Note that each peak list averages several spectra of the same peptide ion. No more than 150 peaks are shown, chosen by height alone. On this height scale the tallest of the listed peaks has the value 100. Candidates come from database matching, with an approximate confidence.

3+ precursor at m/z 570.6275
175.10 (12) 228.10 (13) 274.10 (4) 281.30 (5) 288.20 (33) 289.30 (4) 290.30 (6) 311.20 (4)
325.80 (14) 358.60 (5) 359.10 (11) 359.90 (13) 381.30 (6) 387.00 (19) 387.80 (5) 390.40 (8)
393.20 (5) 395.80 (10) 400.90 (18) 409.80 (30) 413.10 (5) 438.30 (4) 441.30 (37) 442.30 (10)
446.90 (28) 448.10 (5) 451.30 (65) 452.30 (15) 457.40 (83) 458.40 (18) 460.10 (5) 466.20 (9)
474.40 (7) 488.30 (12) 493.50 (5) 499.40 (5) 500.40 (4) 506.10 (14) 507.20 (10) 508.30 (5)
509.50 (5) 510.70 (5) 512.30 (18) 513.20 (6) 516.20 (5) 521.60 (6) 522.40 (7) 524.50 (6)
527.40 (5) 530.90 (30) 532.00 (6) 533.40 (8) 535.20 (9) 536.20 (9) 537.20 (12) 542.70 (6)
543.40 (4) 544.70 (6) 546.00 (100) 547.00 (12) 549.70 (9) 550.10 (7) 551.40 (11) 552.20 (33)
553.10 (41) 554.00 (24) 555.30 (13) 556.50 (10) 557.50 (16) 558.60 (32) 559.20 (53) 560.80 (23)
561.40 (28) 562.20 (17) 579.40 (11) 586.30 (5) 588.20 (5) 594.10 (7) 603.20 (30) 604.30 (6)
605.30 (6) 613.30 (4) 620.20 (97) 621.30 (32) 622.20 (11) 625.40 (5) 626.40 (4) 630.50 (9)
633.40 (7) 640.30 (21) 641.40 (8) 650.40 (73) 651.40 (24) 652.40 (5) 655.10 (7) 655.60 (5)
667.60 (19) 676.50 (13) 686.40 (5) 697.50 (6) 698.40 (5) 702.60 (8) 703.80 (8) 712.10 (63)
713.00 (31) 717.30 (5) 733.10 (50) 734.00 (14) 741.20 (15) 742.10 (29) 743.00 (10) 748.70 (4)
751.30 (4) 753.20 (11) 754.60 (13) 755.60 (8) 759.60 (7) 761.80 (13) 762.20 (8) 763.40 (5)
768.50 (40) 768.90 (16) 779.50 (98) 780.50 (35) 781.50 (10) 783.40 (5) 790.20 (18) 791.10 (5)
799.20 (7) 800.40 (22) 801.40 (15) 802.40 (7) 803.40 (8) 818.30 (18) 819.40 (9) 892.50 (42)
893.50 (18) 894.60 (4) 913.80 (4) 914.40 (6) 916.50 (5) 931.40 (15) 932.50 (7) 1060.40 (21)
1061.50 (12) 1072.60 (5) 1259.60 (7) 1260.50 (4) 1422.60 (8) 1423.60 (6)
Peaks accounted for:
  175.10 y1
  288.20 y2
  451.30 y3
  579.40 y4
  650.40 y5
  325.80 y5++
  779.50 y6
  390.40 y6++
  892.50 y7
  446.90 y7++
  546.00 y9++
  676.50 y11++
  742.10 y12++
  228.10 b2
  359.10 b3
  620.20 b5
  717.30 b6
  409.80 b7++
  931.40 b8
  466.20 b8++
  530.90 b9++
  1259.60 b11
  630.50 b11++
  1422.60 b12
  712.10 b12++
  768.50 b13++
  633.40 y5-NH3
  1072.60 y9-H2O
  800.40 b7-H2O
  400.90 b7-H2O++
  457.40 b8-H2O++
  557.50 b10-H2O++
  488.30 b4-H2O or y8-H2O++
  603.20 y10++ or b5-NH3
  452.30 y3 13C
  621.30 b5 13C
  651.40 y5 13C
  780.50 y6 13C
  893.50 y7 13C
  932.50 b8 13C
  1260.50 b11 13C
  1423.60 b12 13C
First choice: INMFNPTLEAQYIR
Conf.: 99%
Modifications: none
Calculated mass: 1708.8607 Da
Intensity explained: 51%
Protein: Lactadherin (Mfge8, P70490)
Taxon: Rattus norvegicus
Order taken from the database: I1-N2, F4-N5

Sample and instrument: Taxon: Rattus norvegicus. Fragmentation type: CID. The fragment scans are low resolution (about ±0.5 m/z).